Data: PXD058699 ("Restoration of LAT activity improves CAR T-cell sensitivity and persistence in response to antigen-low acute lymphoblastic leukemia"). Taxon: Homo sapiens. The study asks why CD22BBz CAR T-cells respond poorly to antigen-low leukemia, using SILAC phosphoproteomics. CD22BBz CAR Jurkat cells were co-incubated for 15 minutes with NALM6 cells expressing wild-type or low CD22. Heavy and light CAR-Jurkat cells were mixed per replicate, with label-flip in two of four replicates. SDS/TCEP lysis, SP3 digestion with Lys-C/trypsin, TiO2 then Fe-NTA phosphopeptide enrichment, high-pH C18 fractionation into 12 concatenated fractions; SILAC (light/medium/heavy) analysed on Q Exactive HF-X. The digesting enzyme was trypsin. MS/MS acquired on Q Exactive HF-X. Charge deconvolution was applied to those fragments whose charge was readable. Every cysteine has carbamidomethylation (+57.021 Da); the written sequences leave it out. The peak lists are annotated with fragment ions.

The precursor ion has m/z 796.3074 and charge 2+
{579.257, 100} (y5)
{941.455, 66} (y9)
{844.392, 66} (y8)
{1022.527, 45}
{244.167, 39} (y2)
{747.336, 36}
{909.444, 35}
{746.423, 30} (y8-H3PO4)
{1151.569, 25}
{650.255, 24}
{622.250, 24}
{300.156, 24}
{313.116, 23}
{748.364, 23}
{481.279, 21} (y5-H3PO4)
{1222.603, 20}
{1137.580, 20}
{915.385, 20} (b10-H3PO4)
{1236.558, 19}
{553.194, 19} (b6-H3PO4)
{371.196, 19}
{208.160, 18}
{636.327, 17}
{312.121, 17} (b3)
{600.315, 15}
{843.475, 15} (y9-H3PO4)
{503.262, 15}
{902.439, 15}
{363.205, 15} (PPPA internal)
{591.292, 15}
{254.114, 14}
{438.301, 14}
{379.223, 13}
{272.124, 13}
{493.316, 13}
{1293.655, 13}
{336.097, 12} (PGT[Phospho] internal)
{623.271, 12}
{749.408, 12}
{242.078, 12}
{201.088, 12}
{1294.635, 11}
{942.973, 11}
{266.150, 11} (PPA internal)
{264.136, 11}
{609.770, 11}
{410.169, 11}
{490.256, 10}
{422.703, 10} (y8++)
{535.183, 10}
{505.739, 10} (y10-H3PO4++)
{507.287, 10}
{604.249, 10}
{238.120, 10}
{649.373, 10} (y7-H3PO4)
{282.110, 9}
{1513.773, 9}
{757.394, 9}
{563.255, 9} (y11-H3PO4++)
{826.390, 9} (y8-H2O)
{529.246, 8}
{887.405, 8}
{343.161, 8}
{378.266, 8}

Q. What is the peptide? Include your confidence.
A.
- [Gln->pyro-Glu]-QEAGDS[Phospho]PPPAPGT[Phospho]PK, probability 99%

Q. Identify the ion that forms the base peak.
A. m/z 579.257 is labelled y5, which refers to the last 5 residues (PGTPK), charge 1+.

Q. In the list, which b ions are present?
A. b3.

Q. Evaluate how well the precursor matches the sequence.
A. The calculated m/z comes out at 796.3075, for an error of -0.1 ppm.